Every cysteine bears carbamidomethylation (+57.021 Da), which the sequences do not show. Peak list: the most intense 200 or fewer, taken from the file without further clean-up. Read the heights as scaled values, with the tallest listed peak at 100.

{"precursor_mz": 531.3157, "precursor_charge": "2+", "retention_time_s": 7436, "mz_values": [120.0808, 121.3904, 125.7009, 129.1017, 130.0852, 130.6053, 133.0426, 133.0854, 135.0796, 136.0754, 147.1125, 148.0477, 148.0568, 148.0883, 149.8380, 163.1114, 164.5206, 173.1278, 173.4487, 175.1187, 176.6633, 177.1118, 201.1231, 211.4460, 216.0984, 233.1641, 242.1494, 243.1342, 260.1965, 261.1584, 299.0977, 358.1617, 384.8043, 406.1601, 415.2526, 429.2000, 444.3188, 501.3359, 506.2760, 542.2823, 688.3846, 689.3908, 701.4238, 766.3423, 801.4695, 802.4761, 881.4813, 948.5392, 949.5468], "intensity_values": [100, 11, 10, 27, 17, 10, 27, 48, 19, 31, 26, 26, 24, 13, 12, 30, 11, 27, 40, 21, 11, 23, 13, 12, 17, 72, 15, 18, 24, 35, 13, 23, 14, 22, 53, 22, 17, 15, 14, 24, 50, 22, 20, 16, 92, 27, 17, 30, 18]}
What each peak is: 120.0808 imm. F | 801.4695 y7 | 233.1641 a2 | 688.3846 y6 | 261.1584 b2 | 948.5392 y8 | 129.1017 y1-H2O | 802.4761 y7 iso1 | 147.1125 y1 | 260.1965 y2 | 358.1617 internal IED | 429.2000 internal EDLA | 689.3908 y6 iso1 | 949.5468 y8 iso1 | 130.0852 y1-NH3 | 444.3188 y4
Plausible peptides: {"LFIEDLAIK": "99%"}
Modifications: none; Chemical formula: C51H84N10O14; Precursor error: -0.0 ppm; Intensity explained: 47%; Cleavages seen: 6 of 8; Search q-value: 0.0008; Species: Homo sapiens; Precursor neutral mass: 1060.617 Da; Order taken from the database: E4-D5, L6-A7

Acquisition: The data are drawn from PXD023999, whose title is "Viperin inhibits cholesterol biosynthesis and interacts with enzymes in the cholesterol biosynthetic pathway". Taxonomy: Homo sapiens. Conditions of this sample: strain: HEK293T; material: cells; genotype: 3x-FLAG empty vector; treatment: anti-FLAG pull-down; extract: anti-FLAG immunoprecipitation. Protease used: trypsin. Fragmentation: HCD; instrument: Orbitrap Fusion.